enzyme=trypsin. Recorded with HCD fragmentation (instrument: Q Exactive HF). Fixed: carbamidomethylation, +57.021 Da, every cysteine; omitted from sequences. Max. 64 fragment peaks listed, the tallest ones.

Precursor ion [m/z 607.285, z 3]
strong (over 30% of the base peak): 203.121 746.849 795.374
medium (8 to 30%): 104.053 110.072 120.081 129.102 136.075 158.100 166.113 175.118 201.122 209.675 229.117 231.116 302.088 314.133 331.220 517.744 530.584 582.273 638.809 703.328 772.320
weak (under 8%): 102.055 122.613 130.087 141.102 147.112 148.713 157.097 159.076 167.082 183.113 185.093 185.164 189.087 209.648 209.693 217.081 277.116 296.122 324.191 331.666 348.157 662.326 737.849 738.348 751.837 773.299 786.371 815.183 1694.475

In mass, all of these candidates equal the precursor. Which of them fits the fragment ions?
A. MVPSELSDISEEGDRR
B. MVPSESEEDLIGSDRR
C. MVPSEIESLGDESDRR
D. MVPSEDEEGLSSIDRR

MVPSEIESLGDESDRR, choice C. Compare the matched b and y ions: 9 for A, 8 for B, 13 for C and 8 for D.

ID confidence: 0.99
Fragment matches: 102.055 immonium E; 104.053 immonium M; 157.097 internal PS-CO; 166.113 y(2)(2+); 167.082 internal PS-H2O; 175.118 y(1); 183.113 internal SL-H2O; 185.093 internal PS; 189.087 internal SE-CO; 201.122 internal SL; 203.121 a(2); 217.081 internal SE; 231.116 b(2); 296.122 internal PSE-H2O; 314.133 internal PSE; 331.220 y(2); 331.666 y(5)(2+); 517.744 y(9)(2+); 530.584 y(14)(3+); 582.273 y(10)(2+); 638.809 y(11)(2+); 662.326 y(5); 703.328 y(12)(2+); 737.849 y(13)-H2O(2+); 738.348 y(13)-NH3(2+); 746.849 y(13)(2+); 786.371 b(7); 795.374 y(14)(2+)